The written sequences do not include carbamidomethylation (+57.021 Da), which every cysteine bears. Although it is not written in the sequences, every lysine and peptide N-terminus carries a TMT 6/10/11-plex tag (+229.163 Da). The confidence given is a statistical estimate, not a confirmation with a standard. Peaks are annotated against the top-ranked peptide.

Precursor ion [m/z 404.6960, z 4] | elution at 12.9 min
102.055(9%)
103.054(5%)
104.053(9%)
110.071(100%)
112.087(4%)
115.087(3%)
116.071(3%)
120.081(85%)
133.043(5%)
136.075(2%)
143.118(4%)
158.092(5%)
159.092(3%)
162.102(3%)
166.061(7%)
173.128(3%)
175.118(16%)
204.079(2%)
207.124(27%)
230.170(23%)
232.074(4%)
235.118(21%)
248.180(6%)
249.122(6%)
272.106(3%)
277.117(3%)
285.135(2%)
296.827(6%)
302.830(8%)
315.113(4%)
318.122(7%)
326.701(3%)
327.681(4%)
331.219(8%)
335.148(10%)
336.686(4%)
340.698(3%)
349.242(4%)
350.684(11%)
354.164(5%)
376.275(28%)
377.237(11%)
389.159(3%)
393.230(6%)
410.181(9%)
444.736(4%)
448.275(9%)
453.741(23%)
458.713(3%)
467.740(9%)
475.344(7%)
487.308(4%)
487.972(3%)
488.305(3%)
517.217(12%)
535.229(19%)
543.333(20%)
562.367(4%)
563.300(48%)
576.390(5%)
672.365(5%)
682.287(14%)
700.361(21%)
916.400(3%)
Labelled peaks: 102.055 (Imm-E), 110.071 (Imm-H), 112.087 (Imm-R-NH3), 120.081 (Imm-F), 133.043 (Imm-C(cam)), 158.092 (y1-NH3), 175.118 (y1), 204.079 (int. AC-CO), 207.124 (int. HP-CO), 230.170 (whole tag), 232.074 (int. AC), 235.118 (int. HP), 249.122 (int. FE-CO), 277.117 (int. FE), 285.135 (int. HF), 318.122 (y2-NH3), 335.148 (y2), 349.242 (a1), 350.684 (b4 2+), 377.237 (b1), 389.159 (y3-NH3), 410.181 (y6 2+), 448.275 (b2), 458.713 (y7 2+), 467.740 (b6 2+), 517.217 (y4-H2O), 535.229 (y4), 563.300 (b3), 672.365 (a4), 700.361 (b4), 916.400 (y7)
Peptide: FADHPHFEACR
Confidence: secure, 99%
Formula: C69[13C]4H103N20[15N]O19S; Error: -1.0 ppm; Explained intensity: 70%; Bond coverage: 9 of 10; Neutral mass: 1614.755 Da

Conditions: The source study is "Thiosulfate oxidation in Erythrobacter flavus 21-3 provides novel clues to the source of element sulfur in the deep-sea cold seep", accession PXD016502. Biological source: Qipengyuania flava. The study asks how the cold-seep bacterium Erythrobacter flavus 21-3, which lacks the Sox complex, oxidises thiosulfate and makes zero-valent sulfur. TMT proteomics compared cells grown in 2216E medium with or without 40 mM thiosulfate, harvested at 18 h and 36 h, in three biological replicates. Candidate genes were then tested with knockout mutants. Proteolysis: trypsin. Acquisition details: instrument Q Exactive Plus, fragmentation HCD.